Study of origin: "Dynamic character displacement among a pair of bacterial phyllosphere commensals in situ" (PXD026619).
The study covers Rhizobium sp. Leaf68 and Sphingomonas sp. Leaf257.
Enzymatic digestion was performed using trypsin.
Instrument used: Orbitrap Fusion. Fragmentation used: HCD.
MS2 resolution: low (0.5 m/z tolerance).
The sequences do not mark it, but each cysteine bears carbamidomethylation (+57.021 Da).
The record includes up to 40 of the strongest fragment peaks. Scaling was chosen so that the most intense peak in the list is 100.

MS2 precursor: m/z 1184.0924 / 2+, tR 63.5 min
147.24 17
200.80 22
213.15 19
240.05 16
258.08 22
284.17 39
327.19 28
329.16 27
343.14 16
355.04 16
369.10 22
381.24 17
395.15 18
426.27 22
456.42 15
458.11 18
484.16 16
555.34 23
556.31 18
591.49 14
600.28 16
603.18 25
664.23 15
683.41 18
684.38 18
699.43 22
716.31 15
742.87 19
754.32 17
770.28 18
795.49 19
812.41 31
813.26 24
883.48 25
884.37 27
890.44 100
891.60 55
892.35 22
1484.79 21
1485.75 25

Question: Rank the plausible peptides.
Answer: LVAAAEQEAPASPEIPEGTEMVK
Match confidence: high

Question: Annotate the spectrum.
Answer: y1 147.24, y6 664.23, y8 890.44, y14 1484.79, y14^2+ 742.87, b2 213.15, b3 284.17, b5 426.27, b6 555.34, b7 683.41, b8 812.41, b9 883.48, b8-17 795.49, a4 327.19, y8 M+1 891.60, y14 M+1 1485.75

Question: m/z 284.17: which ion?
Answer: m/z 284.17 is due to b3, that is, the first 3 residues (LVA), charge 1+.

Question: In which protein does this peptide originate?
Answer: Pyruvate dehydrogenase E1 component subunit beta (N4G62_01660, A0ABU5LLD8, Sphingomonas sanguinis), residues 130 to 152 (not unique: other genes encoding it, 3).